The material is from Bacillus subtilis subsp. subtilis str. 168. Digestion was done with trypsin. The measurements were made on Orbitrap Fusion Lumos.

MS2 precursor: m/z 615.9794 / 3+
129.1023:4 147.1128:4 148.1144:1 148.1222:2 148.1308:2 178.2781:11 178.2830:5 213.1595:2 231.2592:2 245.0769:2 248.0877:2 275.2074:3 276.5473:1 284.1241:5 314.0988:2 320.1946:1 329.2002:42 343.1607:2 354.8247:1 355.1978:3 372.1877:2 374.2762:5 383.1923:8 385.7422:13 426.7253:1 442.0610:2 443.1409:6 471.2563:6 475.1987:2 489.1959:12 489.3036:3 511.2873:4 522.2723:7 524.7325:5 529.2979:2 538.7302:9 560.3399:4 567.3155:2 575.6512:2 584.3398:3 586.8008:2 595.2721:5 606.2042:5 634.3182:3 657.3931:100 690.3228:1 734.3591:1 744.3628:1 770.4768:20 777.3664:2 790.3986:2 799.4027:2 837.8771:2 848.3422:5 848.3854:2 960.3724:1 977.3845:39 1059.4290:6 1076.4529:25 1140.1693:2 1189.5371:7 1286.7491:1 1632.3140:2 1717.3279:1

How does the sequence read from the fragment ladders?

For the precursor at m/z 615.9794 in charge state 3+, the neutral mass is 1844.916 Da.

y-ion ladder, read starting at the C-terminus, from H2O plus a proton (19.018):
y1 147.1128: +128.0950 = K
y2 275.2074: +128.0946 = K
y3 374.2762: +99.0688 = V
y4 489.3036: +115.0274 = D
y5 560.3399: +71.0363 = A
y6 657.3931: +97.0532 = P
y7 770.4768: +113.0837 = L/I
End of the y ladder to MH+: 1075.45 = a gap of unknown composition

The b series goes from the N-terminus, and its starting value is a proton (1.007):
b 314.0988: +313.0915 = a gap of unknown composition
b 443.1409: +129.0421 = E
b 606.2042: +163.0633 = Y
b 848.3422: +242.1380 = a gap that may be E + L/I, or K + N (this step gives no order)
b 977.3845: +129.0423 = E
b 1076.4529: +99.0684 = V
b 1189.5371: +113.0842 = L/I

Result: (313.0915 Da)EY(242.1380 Da)EVLPADVKK, incomplete where a mass is shown. Each L may be isoleucine.

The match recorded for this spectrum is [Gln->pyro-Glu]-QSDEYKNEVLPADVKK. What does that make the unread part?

Gap 313.0915 -> [Gln->pyro-Glu]-QSD (313.091)
Gap 242.1380 -> KN (242.138)
Its calculated mass is 1844.916 Da, and the precursor gives 1844.916.

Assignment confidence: 0.99
Assignments: y1-18 = 129.10 | y1 = 147.11 | int(VL) = 213.16 | int(DE) = 245.08 | y2 = 275.21 | int(PAD) = 284.12 | b3 = 314.10 | y6-18^2 = 320.19 | y6^2 = 329.20 | int(NEV) = 343.16 | int(KNE) = 372.19 | y3 = 374.28 | int(PADV) = 383.19 | y7^2 = 385.74 | b4 = 443.14 | int(KNEV) = 471.26 | b8^2 = 489.20 | y4 = 489.30 | int(PADVK) = 511.29 | b9^2 = 538.73 | y5 = 560.34 | b10^2 = 595.27 | b5 = 606.20 | y6 = 657.39 | y7 = 770.48 | b14-18^2 = 777.37 | b7 = 848.34 | b8 = 977.38 | b9-17 = 1059.43 | b9 = 1076.45 | b10 = 1189.54